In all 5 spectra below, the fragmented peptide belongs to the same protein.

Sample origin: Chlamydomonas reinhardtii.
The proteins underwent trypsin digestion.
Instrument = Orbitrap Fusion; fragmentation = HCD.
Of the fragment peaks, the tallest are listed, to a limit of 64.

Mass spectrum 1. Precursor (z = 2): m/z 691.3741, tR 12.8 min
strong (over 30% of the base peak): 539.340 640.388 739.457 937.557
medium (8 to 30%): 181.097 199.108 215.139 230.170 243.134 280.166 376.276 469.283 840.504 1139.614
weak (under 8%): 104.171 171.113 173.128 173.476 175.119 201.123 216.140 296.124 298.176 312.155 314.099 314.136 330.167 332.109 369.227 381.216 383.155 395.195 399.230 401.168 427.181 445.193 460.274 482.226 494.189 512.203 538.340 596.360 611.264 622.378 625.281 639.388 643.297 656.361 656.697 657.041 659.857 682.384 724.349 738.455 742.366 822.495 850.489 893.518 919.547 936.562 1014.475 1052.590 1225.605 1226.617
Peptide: LESDPTVTYK[TMT6plex] (confidence 0.99)
Peak identities:
- y1, 376.28
- y2, 539.34
- y3, 640.39
- y4, 739.46
- y5, 840.50
- y6, 937.56
- y6++, 469.28
- y7, 1052.59
- y8, 1139.61
- b2, 243.13
- b3, 330.17
- b4, 445.19
- b6, 643.30
- b7, 742.37
- y3-H2O, 622.38
- y5-H2O, 822.50
- y6-H2O, 919.55
- y6-H2O++, 460.27
- b3-H2O, 312.16
- b4-H2O, 427.18
- b6-H2O, 625.28
- b7-H2O, 724.35
- a2, 215.14
- int(PT-CO), 171.11
- int(TV-CO), 173.13
- int(PT-H2O), 181.10
- int(PT), 199.11
- int(TV), 201.12
- int(PTV-H2O), 280.17
- int(DPT-H2O), 296.12
- int(PTV), 298.18
- int(ESD-H2O), 314.10
- int(DPT), 314.14
- int(ESD), 332.11
- int(SDPT), 401.17
- intact tag, 230.17

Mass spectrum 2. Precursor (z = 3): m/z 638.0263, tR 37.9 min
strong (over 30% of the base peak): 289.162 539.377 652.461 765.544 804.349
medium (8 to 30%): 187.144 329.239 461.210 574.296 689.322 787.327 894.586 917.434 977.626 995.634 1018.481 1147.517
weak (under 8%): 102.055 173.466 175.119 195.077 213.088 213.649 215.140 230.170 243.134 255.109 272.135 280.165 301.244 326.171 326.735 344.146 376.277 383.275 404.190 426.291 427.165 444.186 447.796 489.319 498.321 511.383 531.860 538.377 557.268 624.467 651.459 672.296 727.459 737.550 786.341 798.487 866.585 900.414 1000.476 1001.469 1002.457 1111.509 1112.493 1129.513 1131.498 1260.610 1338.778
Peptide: [TMT6plex]-VPILLETIDDLGN[Deamidated]NR (confidence 0.98)
Peak identities:
- y1, 175.12
- y2, 289.16
- y3, 404.19
- y4, 461.21
- y5, 574.30
- y6, 689.32
- y7, 804.35
- y8, 917.43
- y9, 1018.48
- y10, 1147.52
- y11, 1260.61
- b1, 329.24
- b2, 426.29
- b3, 539.38
- b4, 652.46
- b5, 765.54
- b6, 894.59
- b7, 995.63
- b10, 1338.78
- y2-NH3, 272.14
- y4-NH3, 444.19
- y5-NH3, 557.27
- y6-NH3, 672.30
- y7-H2O, 786.34
- y7-NH3, 787.33
- y8-NH3, 900.41
- y9-H2O, 1000.48
- y10-H2O, 1129.51
- b7-H2O, 977.63
- a1, 301.24
- a3, 511.38
- a4, 624.47
- a5, 737.55
- int(TI-CO), 187.14
- int(TI), 215.14
- int(LE), 243.13
- int(IDD), 344.15
- Imm-E, 102.06
- intact tag, 230.17

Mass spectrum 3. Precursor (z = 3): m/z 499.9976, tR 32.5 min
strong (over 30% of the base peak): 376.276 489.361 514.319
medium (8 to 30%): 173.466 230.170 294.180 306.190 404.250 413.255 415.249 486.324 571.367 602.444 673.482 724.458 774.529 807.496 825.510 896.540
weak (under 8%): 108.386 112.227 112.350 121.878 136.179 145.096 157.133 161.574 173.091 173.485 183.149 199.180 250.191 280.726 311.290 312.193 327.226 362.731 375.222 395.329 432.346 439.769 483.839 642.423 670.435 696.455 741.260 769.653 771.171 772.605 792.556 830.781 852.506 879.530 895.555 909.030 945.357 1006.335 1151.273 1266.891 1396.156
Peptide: [TMT6plex]-ANVPITALLK[TMT6plex] (confidence 0.99)
Peak identities:
- y1, 376.28
- y2, 489.36
- y3, 602.44
- y4, 673.48
- y5, 774.53
- b2, 415.25
- b3, 514.32
- b5, 724.46
- b6, 825.51
- b7, 896.54
- b6-H2O, 807.50
- a3, 486.32
- int(TA-CO), 145.10
- int(TA), 173.09
- int(PIT-H2O), 294.18
- int(PIT), 312.19
- intact tag, 230.17

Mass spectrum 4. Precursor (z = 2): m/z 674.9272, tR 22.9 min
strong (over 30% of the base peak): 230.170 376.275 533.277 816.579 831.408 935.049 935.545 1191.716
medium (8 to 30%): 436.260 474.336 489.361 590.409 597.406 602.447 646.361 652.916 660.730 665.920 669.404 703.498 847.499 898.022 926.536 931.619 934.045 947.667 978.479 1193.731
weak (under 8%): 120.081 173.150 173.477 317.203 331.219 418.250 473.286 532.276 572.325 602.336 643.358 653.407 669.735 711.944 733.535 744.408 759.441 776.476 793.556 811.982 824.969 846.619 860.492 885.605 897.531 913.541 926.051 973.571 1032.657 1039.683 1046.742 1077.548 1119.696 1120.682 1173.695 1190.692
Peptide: [TMT6plex]-STN[Deamidated]IITIK[TMT6plex] (confidence 0.99)
Peak identities:
- y1, 376.28
- y2, 489.36
- y3, 590.41
- y4, 703.50
- y5, 816.58
- y7, 1032.66
- b1, 317.20
- b2, 418.25
- b3, 533.28
- b4, 646.36
- b5, 759.44
- b6, 860.49
- b7, 973.57
- parent-H2O++, 665.92
- intact tag, 230.17

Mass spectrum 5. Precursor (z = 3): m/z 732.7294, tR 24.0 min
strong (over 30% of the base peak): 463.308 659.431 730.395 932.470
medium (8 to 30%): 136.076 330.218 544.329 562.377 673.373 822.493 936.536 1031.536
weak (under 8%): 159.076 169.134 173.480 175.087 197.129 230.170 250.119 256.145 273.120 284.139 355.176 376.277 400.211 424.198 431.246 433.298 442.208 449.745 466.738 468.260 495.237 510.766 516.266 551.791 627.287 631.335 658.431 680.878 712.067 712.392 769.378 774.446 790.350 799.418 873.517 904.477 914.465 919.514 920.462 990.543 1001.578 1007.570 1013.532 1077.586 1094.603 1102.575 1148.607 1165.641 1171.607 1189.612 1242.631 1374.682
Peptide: [TMT6plex]-NSIEGW[Oxidation]VASANYPVSK[TMT6plex] (confidence 0.90)
Peak identities:
- y1, 376.28
- y2, 463.31
- y3, 562.38
- y4, 659.43
- y4++, 330.22
- y5, 822.49
- y6, 936.54
- y7, 1007.57
- y8, 1094.60
- y9, 1165.64
- b2, 431.25
- b3, 544.33
- b4, 673.37
- b5, 730.40
- b6, 932.47
- b7, 1031.54
- b8, 1102.58
- b9, 1189.61
- b11, 1374.68
- y6-NH3, 919.51
- y7-NH3, 990.54
- y8-NH3, 1077.59
- y9-NH3, 1148.61
- b6-H2O, 914.47
- b7-H2O, 1013.53
- b9-H2O, 1171.61
- b10-H2O, 1242.63
- a6, 904.48
- int(AS), 159.08
- int(PV-CO), 169.13
- int(PV), 197.13
- int(SAN), 273.12
- Imm-Y, 136.08
- intact tag, 230.17

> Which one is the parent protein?
Uncharacterized protein (CHLRE_07g321400v5, A0A2K3DJ22).